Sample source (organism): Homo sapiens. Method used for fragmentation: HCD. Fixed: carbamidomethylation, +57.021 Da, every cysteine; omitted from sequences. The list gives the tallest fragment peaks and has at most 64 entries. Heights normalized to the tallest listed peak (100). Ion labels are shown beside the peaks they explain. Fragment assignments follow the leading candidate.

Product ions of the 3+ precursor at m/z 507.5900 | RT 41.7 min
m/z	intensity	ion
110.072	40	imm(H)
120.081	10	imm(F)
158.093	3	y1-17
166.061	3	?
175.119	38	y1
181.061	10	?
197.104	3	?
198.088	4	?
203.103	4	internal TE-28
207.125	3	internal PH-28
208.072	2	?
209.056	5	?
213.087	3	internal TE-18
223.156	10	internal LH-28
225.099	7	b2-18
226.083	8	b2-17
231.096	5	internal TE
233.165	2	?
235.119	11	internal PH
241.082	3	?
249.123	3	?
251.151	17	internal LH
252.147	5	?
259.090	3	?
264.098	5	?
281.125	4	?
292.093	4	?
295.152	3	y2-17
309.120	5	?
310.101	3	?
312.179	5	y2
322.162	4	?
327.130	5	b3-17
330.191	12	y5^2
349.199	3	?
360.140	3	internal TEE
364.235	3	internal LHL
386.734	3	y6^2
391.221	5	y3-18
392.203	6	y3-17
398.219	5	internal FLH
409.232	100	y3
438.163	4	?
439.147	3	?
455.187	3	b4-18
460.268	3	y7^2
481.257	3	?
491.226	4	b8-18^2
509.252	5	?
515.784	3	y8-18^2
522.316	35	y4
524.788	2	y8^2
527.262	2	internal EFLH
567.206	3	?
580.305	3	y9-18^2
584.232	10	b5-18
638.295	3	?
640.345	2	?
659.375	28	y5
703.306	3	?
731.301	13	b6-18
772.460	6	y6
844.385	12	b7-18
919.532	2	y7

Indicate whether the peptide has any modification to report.
No modification to report.

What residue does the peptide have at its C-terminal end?
Arginine (R)

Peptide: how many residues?
12 residues long.

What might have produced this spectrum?
QNTEEFLHLPHR (90%)

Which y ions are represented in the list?
y1, y2, y3, y4, y5, y6, y7 and y8.

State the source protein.
Kelch repeat and BTB domain-containing protein 4 (KBTBD4, Q9NVX7), residues 194 to 205.

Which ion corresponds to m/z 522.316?
m/z 522.316 is due to y4, that is, the last 4 residues (LPHR), charge 1+.

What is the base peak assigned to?
The identity of the m/z 409.232 peak is y3: the last 3 residues (PHR), charge 1+.